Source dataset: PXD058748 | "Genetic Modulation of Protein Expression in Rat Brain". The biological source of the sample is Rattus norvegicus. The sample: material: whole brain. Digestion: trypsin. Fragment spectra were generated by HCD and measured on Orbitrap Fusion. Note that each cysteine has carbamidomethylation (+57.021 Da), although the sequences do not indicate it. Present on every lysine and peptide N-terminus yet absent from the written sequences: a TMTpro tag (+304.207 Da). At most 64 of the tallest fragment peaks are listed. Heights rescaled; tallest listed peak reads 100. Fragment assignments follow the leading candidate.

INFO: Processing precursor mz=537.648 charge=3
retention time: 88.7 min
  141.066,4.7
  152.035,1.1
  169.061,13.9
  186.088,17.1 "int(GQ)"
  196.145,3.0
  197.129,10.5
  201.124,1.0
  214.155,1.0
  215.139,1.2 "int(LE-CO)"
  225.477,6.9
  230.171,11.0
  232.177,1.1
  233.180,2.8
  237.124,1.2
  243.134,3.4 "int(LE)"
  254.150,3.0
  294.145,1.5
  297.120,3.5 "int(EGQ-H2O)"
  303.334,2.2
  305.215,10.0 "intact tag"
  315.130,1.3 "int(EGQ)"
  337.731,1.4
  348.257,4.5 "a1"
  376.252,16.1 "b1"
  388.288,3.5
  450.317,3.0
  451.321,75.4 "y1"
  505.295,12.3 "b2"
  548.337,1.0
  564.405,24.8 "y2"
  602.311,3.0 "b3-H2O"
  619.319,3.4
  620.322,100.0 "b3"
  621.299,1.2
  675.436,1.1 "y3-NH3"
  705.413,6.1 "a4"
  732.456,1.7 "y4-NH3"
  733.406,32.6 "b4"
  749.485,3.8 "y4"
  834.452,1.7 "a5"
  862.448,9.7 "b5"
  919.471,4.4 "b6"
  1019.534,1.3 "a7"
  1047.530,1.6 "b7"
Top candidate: AEDLEGQIK (99%)
PTMs: only the fixed ones | Chemical formula: C58[13C]14H121N13[15N]4O23 | Calculated monoisotopic mass: 1609.9172 Da | Matched intensity: 81% | Bond coverage: 8 of 8 | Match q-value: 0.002 | Taxon: Rattus norvegicus | Order not shown by the fragments: none